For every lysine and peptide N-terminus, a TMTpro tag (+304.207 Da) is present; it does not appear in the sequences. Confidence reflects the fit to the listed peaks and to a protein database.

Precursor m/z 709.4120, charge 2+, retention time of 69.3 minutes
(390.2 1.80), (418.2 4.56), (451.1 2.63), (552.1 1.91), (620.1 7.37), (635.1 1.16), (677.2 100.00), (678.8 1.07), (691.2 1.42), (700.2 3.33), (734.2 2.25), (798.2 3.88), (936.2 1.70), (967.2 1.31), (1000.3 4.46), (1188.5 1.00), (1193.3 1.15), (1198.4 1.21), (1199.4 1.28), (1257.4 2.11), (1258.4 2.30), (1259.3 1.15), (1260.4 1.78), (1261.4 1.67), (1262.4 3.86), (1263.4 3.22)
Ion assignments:
451.1	y(1)+
552.1	y(2)+
798.2	y(4)+
1000.3	y(6)+
418.2	b(1)+
620.1	b(3)+
700.2	precursor-H2O++
Proposed sequence: ISDVM[+15.9949]TK
Confidence: fairly high
Next best: none
Modifications: oxidation on M5
Formula: C49[13C]14H110N10[15N]4O19S
Matched intensity: 18%
Cleavages seen: 4 of 6
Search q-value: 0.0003
Stretches of unproven order: S2-D3, V4-M5

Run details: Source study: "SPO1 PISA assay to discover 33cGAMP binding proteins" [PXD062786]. Source organism: Bacillus phage SPO1. Sample details: material: phage-infected cell lysate; extract: soluble protein after heat treatment (PISA); multiplexed conditions: buffer control, 3′3′-cGAMP 200 µM, 3′3′-cGG 200 µM; heat gradient 48–58 °C. The peptides come from proteins digested with trypsin. For these measurements the instrument was Orbitrap Eclipse and fragmentation was done by CID. Fragment m/z values are accurate only to about 0.5.